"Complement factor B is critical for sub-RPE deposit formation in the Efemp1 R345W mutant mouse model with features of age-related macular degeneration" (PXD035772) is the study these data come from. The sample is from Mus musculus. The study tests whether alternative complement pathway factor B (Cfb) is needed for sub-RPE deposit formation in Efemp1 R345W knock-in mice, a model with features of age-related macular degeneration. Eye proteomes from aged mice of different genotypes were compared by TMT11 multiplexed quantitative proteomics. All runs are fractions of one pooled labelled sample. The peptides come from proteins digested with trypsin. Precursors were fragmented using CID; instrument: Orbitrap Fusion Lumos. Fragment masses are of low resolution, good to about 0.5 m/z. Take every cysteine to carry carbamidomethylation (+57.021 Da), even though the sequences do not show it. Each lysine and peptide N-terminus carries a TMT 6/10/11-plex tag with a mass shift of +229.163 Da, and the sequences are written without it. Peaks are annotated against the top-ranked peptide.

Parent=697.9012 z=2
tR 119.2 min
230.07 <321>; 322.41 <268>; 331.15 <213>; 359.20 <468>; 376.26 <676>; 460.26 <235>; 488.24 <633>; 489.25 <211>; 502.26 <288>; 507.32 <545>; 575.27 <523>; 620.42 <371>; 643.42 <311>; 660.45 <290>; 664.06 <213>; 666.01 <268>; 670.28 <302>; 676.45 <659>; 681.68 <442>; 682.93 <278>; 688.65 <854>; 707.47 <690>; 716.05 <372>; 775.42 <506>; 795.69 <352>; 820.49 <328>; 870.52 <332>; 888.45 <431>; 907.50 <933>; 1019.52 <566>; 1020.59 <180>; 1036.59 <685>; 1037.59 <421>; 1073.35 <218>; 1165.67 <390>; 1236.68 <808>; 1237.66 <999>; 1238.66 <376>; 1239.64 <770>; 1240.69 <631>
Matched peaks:
376.26 → y1 +K
507.32 → y2 +M
620.42 → y3 +L
707.47 → y4 +S
820.49 → y5 +I
907.50 → y6 +S
1036.59 → y7 +E
359.20 → b1 +E
488.24 → b2 +E
575.27 → b3 +S
775.42 → b5 +IS
888.45 → b6 +L
1019.52 → b7 +M
870.52 → b6-18
331.15 → a1
460.26 → a2
660.45 → a4
688.65 → precursor-18^2
1020.59 → b7 M+1
1037.59 → y7 M+1
Putative peptide: EESISLMK 99%
Theoretical neutral mass: 1393.7892 Da; Mass error: -1.0 ppm; Intensity explained: 54%; Source protein: Structural maintenance of chromosomes protein 3 (Smc3, Q9CW03); Position in protein: 173-180; Species: Mus musculus; Precursor neutral mass: 1393.788 Da